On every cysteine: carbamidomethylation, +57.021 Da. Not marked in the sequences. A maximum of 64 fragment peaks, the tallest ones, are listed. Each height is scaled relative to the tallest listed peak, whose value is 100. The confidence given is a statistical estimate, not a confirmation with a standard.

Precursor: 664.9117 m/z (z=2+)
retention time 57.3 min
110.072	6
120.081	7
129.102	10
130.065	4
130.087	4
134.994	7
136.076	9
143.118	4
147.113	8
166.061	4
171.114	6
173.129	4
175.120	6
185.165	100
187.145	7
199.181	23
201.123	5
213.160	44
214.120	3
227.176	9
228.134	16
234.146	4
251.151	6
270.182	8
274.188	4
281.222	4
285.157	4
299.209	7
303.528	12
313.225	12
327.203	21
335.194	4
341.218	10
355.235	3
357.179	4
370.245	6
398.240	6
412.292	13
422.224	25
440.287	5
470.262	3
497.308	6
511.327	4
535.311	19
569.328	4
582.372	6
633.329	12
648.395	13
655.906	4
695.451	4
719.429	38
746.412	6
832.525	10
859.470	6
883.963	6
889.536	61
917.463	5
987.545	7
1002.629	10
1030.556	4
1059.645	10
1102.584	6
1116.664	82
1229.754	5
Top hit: VLGGLGIAIISTSK (confident, 99%)
Modified residues: none; Formula: C60H109N15O18; Error: +1.0 ppm; Observed mass: 1327.809 Da; Order not shown by the fragments: none
Annotation:
129.10	y(1)-H2O
130.09	y(1)-NH3
143.12	LG-CO internal
147.11	y(1)
171.11	LG internal
173.13	IS-CO internal
185.17	a(2)
199.18	II-CO internal
201.12	IS internal
213.16	b(2)
227.18	II internal
228.13	LGG internal
234.15	y(2)
270.18	b(3)
285.16	GGLG internal
299.21	a(4)
327.20	b(4)
335.19	y(3)
341.22	LGGL internal
355.24	LGIA internal
412.29	a(5)
422.22	y(4)
440.29	b(5)
497.31	b(6)
535.31	y(5)
648.40	y(6)
655.91	prec-H2O 2+
719.43	y(7)
832.53	y(8)
889.54	y(9)
1002.63	y(10)
1059.65	y(11)
1116.66	y(12)
1229.75	y(13)

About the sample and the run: Sample source (organism): Cohnella sp. The sample: strain: 56 VKM B-36720; genome: JAZDQE000000000; material: culture supernatant (secretome); extract: in-gel tryptic digest. Proteins were digested with trypsin. The measurements used Q Exactive HF as the mass spectrometer and HCD for fragmentation.